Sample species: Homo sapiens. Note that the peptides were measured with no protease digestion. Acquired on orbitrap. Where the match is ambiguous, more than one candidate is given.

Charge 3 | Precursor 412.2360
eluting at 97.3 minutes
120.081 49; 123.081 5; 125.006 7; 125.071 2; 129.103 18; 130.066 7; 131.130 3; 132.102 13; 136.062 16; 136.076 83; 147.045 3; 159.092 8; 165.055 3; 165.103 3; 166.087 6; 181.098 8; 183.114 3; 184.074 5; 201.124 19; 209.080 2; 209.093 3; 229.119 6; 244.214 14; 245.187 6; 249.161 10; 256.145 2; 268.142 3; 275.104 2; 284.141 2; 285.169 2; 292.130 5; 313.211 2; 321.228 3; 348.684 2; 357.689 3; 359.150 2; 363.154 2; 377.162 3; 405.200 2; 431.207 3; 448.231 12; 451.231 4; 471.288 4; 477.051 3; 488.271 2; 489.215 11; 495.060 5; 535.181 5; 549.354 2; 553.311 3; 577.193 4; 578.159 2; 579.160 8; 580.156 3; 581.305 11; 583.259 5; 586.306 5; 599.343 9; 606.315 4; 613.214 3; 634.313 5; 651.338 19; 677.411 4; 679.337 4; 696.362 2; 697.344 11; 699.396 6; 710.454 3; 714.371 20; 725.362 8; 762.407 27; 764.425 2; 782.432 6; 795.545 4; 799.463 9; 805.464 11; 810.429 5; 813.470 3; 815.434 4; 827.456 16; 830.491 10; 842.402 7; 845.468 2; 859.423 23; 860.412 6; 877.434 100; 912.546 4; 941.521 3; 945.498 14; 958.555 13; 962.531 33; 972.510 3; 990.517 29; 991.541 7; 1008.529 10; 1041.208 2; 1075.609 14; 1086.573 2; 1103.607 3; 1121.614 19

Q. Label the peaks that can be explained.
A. 132.102 y1; 245.187 y2; 830.491 y6; 958.555 y7; 1121.614 y8; 990.517 b7; 1103.607 b8; 471.288 y4-NH3; 813.470 y6-NH3; 941.521 y7-NH3; 972.510 b7-H2O; 1086.573 b8-NH3; 249.161 a2; 962.531 a7; 1075.609 a8; 448.231 int(YQR); 599.343 int(QRWK); 634.313 int(YQRW); 136.076 Y immonium; 159.092 W immonium

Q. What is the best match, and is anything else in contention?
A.
1. IYQRWKDLL (98%)

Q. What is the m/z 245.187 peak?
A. m/z 245.187, ion y2, the last 2 residues (LL), charge 1+.